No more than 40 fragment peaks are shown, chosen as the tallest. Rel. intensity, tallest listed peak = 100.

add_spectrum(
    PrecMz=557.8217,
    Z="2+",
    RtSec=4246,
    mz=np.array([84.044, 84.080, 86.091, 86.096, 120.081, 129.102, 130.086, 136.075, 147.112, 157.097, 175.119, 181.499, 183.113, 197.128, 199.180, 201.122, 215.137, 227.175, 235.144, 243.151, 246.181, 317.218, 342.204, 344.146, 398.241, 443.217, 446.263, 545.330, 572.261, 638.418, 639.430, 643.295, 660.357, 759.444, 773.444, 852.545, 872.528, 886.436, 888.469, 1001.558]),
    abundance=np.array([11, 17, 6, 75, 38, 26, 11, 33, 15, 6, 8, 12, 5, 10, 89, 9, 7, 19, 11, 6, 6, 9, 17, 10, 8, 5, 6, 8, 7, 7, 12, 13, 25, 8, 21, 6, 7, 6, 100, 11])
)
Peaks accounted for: 147.112: y1, 246.181: y2, 317.218: y3, 446.263: y4, 545.330: y5, 660.357: y6, 773.444: y7, 888.469: y8, 1001.558: y9, 227.175: b2, 342.204: b3, 129.102: y1-H2O, 130.086: y1-NH3, 199.180: a2, 344.146: internal DID, 443.217: internal DIDV, 84.044: immonium E-H2O, 84.080: immonium K-NH3, 86.096: immonium L/I
Assignment: LIDIDVEAVK
Confidence: 0.99
Molecular formula: C50H87N11O17
Explained intensity: 68%
Protein match: Photosynthetic NDH subunit of subcomplex B 1 (KIW84_076945, A0A9D4VZ51)
Position in protein: 447-456
Organism: Pisum sativum
Order taken from the database: none

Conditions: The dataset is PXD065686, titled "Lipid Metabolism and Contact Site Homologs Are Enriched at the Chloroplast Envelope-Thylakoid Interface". The sample was obtained from Lathyrus oleraceus. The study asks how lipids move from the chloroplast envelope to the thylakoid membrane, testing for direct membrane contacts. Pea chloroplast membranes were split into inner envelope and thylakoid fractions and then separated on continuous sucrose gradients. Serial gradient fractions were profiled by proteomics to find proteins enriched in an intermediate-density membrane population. Conditions of this sample: material: chloroplast membrane fraction; extract: sucrose gradient membrane fraction, in-gel tryptic digest. Protease for the digest: trypsin. Measurements were performed with Orbitrap Eclipse as the instrument.